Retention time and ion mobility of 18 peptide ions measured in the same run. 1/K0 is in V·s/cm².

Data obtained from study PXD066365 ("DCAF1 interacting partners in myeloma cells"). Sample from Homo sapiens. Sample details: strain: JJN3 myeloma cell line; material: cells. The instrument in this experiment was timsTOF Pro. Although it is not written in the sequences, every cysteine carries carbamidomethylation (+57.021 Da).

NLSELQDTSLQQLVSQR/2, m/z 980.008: 92.4 min, 1/K0 1.141
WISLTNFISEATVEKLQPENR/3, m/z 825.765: 105.9 min, 1/K0 0.939
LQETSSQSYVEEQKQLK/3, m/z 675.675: 46.4 min, 1/K0 0.903
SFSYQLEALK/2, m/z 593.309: 75.2 min, 1/K0 0.886
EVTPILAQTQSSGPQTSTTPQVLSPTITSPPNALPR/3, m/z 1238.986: 95.8 min, 1/K0 1.121
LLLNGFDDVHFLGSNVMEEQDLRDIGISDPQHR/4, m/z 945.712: 103.9 min, 1/K0 1.103
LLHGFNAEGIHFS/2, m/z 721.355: 77.3 min, 1/K0 0.971
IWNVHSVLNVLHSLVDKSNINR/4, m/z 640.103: 106.0 min, 1/K0 0.895
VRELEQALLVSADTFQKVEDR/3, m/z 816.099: 93.7 min, 1/K0 1.045
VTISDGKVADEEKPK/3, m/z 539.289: 36.9 min, 1/K0 0.844
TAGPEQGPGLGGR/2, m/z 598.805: 37.5 min, 1/K0 0.860
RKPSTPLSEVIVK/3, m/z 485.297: 46.5 min, 1/K0 0.780
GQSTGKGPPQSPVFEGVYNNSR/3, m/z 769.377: 59.4 min, 1/K0 0.882
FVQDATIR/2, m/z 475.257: 42.2 min, 1/K0 0.799
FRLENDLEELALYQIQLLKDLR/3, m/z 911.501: 114.6 min, 1/K0 1.135
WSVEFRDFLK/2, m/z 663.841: 91.9 min, 1/K0 0.951
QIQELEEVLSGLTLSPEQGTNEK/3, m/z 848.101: 107.6 min, 1/K0 1.071
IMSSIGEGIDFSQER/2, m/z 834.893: 80.3 min, 1/K0 1.028